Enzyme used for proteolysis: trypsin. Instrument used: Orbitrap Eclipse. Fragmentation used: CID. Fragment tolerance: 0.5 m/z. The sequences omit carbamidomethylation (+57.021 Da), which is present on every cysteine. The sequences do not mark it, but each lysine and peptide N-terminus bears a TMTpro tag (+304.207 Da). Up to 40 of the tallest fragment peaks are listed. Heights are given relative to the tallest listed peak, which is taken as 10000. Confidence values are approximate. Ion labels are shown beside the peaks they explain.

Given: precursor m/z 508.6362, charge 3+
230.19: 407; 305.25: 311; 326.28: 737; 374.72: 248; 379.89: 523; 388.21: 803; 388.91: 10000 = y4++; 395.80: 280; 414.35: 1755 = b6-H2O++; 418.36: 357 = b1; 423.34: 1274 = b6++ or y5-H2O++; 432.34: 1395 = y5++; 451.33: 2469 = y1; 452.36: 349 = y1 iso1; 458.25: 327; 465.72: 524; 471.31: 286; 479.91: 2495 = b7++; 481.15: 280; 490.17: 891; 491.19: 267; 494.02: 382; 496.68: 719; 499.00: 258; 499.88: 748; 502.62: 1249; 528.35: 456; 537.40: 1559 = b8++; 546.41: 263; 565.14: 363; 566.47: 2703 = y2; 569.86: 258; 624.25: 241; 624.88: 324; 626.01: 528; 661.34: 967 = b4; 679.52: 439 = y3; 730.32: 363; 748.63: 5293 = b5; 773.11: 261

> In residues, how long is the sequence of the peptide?
9 amino acid residues.

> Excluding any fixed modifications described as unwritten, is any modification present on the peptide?
No modification to report.

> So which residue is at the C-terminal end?
Lysine, K.

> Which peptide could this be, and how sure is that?
IDGASPLDK
Match confidence: 99%